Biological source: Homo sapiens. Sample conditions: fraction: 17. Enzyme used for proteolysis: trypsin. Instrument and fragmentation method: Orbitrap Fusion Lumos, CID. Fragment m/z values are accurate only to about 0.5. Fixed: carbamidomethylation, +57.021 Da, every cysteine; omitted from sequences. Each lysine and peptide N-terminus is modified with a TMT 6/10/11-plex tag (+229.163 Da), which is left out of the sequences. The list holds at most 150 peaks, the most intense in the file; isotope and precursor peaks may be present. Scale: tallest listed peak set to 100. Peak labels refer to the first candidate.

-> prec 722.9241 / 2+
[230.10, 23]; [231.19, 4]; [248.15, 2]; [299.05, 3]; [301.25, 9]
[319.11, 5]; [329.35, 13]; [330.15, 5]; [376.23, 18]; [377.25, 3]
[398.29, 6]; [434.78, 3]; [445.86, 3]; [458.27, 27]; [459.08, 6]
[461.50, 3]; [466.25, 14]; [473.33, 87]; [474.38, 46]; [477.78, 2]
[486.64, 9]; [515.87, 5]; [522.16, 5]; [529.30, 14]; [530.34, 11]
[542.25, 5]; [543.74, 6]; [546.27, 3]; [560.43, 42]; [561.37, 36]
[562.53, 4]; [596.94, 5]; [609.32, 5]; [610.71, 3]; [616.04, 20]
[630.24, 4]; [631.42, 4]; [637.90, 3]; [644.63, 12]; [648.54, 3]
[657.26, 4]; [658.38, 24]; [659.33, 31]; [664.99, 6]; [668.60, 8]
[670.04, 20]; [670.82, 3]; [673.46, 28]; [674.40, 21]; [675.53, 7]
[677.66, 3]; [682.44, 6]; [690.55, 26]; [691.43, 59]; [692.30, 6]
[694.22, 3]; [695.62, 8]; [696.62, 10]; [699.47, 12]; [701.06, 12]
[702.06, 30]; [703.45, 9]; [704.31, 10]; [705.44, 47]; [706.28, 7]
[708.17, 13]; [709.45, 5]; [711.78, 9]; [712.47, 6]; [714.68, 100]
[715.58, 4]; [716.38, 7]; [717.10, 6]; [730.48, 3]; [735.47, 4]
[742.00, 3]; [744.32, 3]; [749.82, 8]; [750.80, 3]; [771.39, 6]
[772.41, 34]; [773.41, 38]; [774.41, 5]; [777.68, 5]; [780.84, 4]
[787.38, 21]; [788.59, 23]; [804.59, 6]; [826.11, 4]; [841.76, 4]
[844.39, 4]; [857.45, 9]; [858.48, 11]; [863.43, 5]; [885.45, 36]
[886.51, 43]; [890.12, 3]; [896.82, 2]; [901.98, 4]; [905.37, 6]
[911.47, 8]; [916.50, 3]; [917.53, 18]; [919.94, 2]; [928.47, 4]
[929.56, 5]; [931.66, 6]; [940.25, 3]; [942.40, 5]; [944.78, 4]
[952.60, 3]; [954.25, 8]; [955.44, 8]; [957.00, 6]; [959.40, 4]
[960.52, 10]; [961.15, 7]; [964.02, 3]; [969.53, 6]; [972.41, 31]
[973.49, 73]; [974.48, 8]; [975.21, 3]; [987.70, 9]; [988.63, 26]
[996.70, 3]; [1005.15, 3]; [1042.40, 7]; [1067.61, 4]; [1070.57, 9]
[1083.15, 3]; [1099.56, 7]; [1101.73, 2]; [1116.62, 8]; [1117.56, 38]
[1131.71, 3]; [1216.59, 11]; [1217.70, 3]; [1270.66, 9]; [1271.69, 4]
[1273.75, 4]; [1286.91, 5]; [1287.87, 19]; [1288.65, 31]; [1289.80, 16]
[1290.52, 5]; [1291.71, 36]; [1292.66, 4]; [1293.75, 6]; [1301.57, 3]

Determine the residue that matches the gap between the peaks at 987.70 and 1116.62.
A difference of 128.92 is observed; it matches glutamate (E), residue mass 129.04.

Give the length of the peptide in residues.
It contains 9 residues.

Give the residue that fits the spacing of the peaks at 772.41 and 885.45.
Gap: 113.04 | Match: leucine or isoleucine (L/I) | Residue mass: 113.08

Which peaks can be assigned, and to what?
y1+ +K 376.23, y2+ +P 473.33, y3+ +S 560.43, y4+ +I 673.46, y5+ +N 787.38, y6+ +E 916.50, y7+ +A 987.70, y8+ +E 1116.62, b1+ +V 329.35, b2+ +E 458.27, b3+ +A 529.30, b4+ +E 658.38, b5+ +N 772.41, b6+ +I 885.45, b7+ +S 972.41, y7-H2O+ 969.53, y8-NH3+ 1099.56, b7-NH3+ 955.44, a1+ 301.25, a6+ 857.45, y1+ isotope 377.25, b2+ isotope 459.08

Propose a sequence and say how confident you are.
VEAENISPK
Conf.: near certain, 99%

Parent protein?
Cordon-bleu protein-like 1 (COBLL1, Q53SF7), residues 432 to 440.

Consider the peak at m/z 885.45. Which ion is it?
m/z 885.45 represents b6+, namely the first 6 residues (VEAENI), charge 1+.